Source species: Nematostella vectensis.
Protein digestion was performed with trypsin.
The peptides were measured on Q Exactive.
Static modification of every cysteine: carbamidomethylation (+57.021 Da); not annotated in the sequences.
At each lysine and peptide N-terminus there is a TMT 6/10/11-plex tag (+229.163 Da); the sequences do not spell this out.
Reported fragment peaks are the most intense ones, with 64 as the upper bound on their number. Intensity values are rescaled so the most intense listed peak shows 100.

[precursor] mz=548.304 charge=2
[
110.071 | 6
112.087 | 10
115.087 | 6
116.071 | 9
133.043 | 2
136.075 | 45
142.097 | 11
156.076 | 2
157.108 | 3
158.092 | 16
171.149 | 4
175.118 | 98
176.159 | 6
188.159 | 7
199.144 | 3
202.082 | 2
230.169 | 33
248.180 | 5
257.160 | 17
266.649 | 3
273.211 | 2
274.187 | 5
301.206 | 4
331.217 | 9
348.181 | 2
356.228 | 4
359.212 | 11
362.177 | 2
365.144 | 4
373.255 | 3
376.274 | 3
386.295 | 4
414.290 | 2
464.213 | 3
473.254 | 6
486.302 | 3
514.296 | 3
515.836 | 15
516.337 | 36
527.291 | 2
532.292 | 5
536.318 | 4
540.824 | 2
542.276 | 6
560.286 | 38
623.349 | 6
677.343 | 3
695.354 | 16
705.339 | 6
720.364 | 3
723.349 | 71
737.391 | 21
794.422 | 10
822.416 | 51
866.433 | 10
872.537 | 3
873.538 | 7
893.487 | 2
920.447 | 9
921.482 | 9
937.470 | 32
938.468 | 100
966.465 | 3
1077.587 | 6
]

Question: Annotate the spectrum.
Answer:
* 175.118 = y1
* 274.187 = y2
* 373.255 = y3
* 536.318 = y4
* 623.349 = y5
* 737.391 = y6
* 359.212 = b1
* 473.254 = b2
* 560.286 = b3
* 723.349 = b4
* 822.416 = b5
* 921.482 = b6
* 157.108 = y1-H2O
* 158.092 = y1-NH3
* 257.160 = y2-NH3
* 356.228 = y3-NH3
* 720.364 = y6-NH3
* 542.276 = b3-H2O
* 705.339 = b4-H2O
* 331.217 = a1
* 532.292 = a3
* 695.354 = a4
* 794.422 = a5
* 893.487 = a6
* 171.149 = int(VV-CO)
* 199.144 = int(VV)
* 202.082 = int(NS)
* 365.144 = int(NSY)
* 464.213 = int(NSYV)
* 112.087 = R-NH3 immonium
* 136.075 = Y immonium
* 230.169 = whole tag

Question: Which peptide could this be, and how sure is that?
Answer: ENSYVVR
Est. probability: 99%

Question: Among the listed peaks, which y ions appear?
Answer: y1, y2, y3, y4, y5 and y6.

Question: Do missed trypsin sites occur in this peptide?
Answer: None present.

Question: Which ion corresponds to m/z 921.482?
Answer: mz=921.482; ion=b6; description=the first 6 residues (ENSYVV), charge 1+